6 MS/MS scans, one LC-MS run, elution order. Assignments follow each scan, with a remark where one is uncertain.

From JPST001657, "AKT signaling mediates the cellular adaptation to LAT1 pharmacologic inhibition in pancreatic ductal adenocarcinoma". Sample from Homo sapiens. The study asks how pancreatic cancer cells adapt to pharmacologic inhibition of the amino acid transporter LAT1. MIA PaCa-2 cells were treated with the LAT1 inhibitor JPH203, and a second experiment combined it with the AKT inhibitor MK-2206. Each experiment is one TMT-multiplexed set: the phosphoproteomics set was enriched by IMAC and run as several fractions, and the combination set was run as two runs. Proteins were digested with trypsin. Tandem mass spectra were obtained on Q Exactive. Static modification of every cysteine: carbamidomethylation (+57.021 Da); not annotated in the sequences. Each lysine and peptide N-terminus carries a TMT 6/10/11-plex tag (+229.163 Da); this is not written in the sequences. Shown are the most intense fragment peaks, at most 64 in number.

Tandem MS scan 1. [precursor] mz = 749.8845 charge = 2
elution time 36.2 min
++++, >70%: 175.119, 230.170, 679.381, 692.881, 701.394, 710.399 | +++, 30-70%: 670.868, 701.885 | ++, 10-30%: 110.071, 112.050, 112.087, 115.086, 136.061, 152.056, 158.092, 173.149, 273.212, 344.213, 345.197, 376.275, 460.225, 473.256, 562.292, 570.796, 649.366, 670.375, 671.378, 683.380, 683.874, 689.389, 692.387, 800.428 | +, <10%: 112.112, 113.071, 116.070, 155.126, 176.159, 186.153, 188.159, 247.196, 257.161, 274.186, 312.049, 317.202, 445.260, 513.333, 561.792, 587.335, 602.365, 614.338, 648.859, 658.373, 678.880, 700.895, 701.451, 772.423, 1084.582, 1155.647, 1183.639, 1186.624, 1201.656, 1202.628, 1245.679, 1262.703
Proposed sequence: NERT[+79.9663]SVAGTVR (50%); or NERTS[+79.9663]VAGTVR (40%)
Protein match: NAD-dependent protein deacetylase sirtuin-1 (SIRT1, Q96EB6) | Measured neutral mass: 1497.754 Da
Peaks accounted for for the leading candidate:
- 175.119: y1
- 274.186: y2
- 602.365: y6
- 689.389: y7
- 345.197: y7 2+
- 344.213: b1
- 473.256: b2
- 158.092: y1-NH3
- 257.161: y2-NH3
- 671.378: y7-H2O
- 772.423: y8-H3PO4
- 445.260: a2
- 700.895: precursor-H3PO4 2+
- 112.087: immonium R-NH3
- 230.170: whole tag

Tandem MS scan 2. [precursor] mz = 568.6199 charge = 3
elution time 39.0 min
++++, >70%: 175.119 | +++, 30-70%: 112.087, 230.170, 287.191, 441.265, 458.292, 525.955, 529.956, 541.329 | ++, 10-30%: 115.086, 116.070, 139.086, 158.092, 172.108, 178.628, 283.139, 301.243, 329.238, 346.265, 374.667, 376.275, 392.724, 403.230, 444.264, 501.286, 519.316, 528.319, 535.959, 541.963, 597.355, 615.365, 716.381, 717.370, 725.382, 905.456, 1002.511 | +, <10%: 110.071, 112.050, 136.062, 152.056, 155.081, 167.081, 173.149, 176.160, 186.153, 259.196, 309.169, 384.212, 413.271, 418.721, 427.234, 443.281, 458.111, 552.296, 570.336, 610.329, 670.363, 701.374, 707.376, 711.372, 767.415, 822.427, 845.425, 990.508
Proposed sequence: GPGQPSS[+79.9663]PQRLDR (90%); or GPGQPS[+79.9663]SPQRLDR (5%)
Modified residues: phosphorylation on S7 | Molecular formula: C65[13C]4H116N22[15N]O25P | Protein match: CD2 antigen cytoplasmic tail-binding protein 2 (CD2BP2, O95400) | Measured neutral mass: 1702.838 Da
Peaks accounted for for the leading candidate:
- 175.119: y1
- 403.230: y3
- 392.724: y6 2+
- 287.191: b1
- 441.265: b3
- 158.092: y1-NH3
- 670.363: y5-NH3
- 767.415: y6-NH3
- 384.212: y6-NH3 2+
- 427.234: y7-H3PO4 2+
- 552.296: b4-NH3
- 822.427: b7-H3PO4
- 716.381: b12-H3PO4 2+
- 259.196: a1
- 413.271: a3
- 535.959: precursor-H3PO4 3+
- 283.139: internal-PGQ
- 610.329: internal-PQRLD
- 112.087: immonium R-NH3
- 230.170: whole tag

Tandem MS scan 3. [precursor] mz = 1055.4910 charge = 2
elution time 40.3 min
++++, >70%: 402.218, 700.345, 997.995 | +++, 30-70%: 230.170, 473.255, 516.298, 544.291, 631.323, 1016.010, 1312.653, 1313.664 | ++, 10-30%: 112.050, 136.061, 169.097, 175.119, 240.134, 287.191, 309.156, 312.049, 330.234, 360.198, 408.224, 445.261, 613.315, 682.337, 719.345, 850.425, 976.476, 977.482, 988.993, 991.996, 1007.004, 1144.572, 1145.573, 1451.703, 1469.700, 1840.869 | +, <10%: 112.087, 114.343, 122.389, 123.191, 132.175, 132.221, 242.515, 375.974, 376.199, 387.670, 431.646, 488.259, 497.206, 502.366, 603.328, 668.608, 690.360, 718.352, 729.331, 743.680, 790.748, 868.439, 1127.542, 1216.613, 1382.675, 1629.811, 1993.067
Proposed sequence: GDAASS[+79.9663]PAPAASVGSSQGGAR (99%)
Modified residues: phosphorylation on S6 | Molecular formula: C79[13C]4H138N26[15N]O35P | Protein match: Chromosome transmission fidelity protein 18 homolog (CHTF18, Q8WVB6) | Measured neutral mass: 2108.967 Da
Peaks accounted for:
- 175.119: y1
- 360.198: y4
- 488.259: y5
- 719.345: y8
- 976.476: y11
- 1144.572: y13
- 1312.653: y15
- 287.191: b1
- 402.218: b2
- 473.255: b3
- 544.291: b4
- 631.323: b5
- 1127.542: y13-NH3
- 613.315: b5-H2O
- 700.345: b6-H3PO4
- 868.439: b8-H3PO4
- 445.261: a3
- 516.298: a4
- 603.328: a5
- 169.097: internal-PA
- 240.134: internal-APA
- 408.224: internal-PAPAA
- 112.087: immonium R-NH3
- 230.170: whole tag
- 1145.573: y13 13C
- 1313.664: y15 13C

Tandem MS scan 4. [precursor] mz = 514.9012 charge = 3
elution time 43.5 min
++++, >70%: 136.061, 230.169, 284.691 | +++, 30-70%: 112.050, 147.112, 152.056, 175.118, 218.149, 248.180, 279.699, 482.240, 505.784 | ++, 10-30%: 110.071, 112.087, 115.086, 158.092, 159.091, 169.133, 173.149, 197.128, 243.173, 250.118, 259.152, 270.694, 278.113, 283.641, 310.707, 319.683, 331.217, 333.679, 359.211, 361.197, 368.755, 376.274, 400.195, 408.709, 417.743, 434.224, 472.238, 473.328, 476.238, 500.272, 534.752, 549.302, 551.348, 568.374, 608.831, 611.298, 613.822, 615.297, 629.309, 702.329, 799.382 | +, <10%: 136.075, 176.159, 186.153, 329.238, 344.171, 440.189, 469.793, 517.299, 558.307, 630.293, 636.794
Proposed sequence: ES[+79.9663]SNPSDRWR (55%); or ESS[+79.9663]NPSDRWR (45%)
Protein match: RNA-binding motif protein, X-linked 2 (RBMX2, Q9Y388) | Measured neutral mass: 1541.682 Da
Peaks accounted for for the leading candidate:
- 175.118: y1
- 361.197: y2
- 517.299: y3
- 259.152: y3 2+
- 408.709: y6 2+
- 359.211: b1
- 158.092: y1-NH3
- 344.171: y2-NH3
- 500.272: y3-NH3
- 615.297: y4-NH3
- 702.329: y5-NH3
- 799.382: y6-NH3
- 400.195: y6-NH3 2+
- 629.309: b4-H3PO4
- 331.217: a1
- 482.240: precursor-H3PO4 3+
- 112.087: immonium R-NH3
- 159.091: immonium W
- 230.169: whole tag

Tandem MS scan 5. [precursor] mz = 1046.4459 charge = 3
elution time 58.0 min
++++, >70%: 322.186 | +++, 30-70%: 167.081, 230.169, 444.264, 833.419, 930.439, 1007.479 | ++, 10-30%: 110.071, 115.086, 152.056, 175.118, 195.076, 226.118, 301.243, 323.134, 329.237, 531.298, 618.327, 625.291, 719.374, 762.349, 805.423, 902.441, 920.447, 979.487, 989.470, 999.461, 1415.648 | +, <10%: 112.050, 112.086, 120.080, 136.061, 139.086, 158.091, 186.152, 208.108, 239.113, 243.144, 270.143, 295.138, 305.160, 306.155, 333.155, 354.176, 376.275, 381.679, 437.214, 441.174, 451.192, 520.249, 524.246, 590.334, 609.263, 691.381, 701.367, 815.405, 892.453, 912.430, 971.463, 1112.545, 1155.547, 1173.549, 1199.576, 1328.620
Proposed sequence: VDSSTNSSPS[+79.9663]PQQSESLS[+79.9663]PAHTSDFR (95%)
Modified residues: phosphorylation on S10 and phosphorylation on S18 | Molecular formula: C120[13C]4H196N35[15N]O55P2 | Protein match: B-cell CLL/lymphoma 7 protein family member B (BCL7B, Q9BQE9) | Measured neutral mass: 3136.316 Da
Peaks accounted for:
- 175.118: y1
- 322.186: y2
- 437.214: y3
- 524.246: y4
- 625.291: y5
- 762.349: y6
- 381.679: y6 2+
- 930.439: y8
- 329.237: b1
- 444.264: b2
- 531.298: b3
- 618.327: b4
- 719.374: b5
- 833.419: b6
- 920.447: b7
- 1007.479: b8
- 158.091: y1-NH3
- 305.160: y2-NH3
- 912.430: y8-H2O
- 999.461: y9-H3PO4
- 1112.545: y10-H3PO4
- 1199.576: y11-H3PO4
- 1328.620: y12-H3PO4
- 1415.648: y13-H3PO4
- 701.367: b5-H2O
- 815.405: b6-H2O
- 902.441: b7-H2O
- 989.470: b8-H2O
- 1173.549: b10-H3PO4
- 301.243: a1
- 590.334: a4
- 691.381: a5
- 805.423: a6
- 892.453: a7
- 979.487: a8
- 226.118: internal-PQ
- 239.113: internal-HT
- 306.155: internal-PAH
- 354.176: internal-PQQ
- 441.174: internal-HTSD
- 609.263: internal-PAHTSD
- 110.071: immonium H
- 112.086: immonium R-NH3
- 120.080: immonium F
- 230.169: whole tag

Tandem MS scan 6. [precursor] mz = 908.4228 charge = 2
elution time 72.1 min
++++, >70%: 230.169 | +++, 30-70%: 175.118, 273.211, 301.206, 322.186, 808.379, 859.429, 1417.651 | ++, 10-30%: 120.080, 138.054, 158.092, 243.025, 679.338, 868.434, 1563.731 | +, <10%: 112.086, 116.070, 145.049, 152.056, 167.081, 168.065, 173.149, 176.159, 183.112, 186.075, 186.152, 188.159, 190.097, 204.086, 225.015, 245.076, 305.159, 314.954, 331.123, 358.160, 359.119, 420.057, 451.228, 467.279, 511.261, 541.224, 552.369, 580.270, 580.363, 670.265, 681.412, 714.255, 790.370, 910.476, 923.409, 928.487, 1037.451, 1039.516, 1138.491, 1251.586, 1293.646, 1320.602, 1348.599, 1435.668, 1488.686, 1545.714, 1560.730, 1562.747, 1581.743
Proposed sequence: APS[+79.9663]LTNDEVEEFR (99%)
Modified residues: phosphorylation on S3 | Molecular formula: C72[13C]4H120N18[15N]O30P | Protein match: Probable ATP-dependent RNA helicase DDX10 (DDX10, Q13206) | Measured neutral mass: 1814.831 Da
Peaks accounted for:
- 175.118: y1
- 322.186: y2
- 451.228: y3
- 580.270: y4
- 679.338: y5
- 808.379: y6
- 923.409: y7
- 1037.451: y8
- 1138.491: y9
- 1251.586: y10
- 301.206: b1
- 158.092: y1-NH3
- 305.159: y2-NH3
- 790.370: y6-H2O
- 1320.602: y11-H3PO4
- 1417.651: y12-H3PO4
- 467.279: b3-H3PO4
- 580.363: b4-H3PO4
- 681.412: b5-H3PO4
- 910.476: b7-H3PO4
- 1039.516: b8-H3PO4
- 273.211: a1
- 859.429: precursor-H3PO4 2+
- 245.076: internal-DE
- 331.123: internal-TND
- 358.160: internal-EVE
- 359.119: internal-NDE
- 112.086: immonium R-NH3
- 120.080: immonium F
- 230.169: whole tag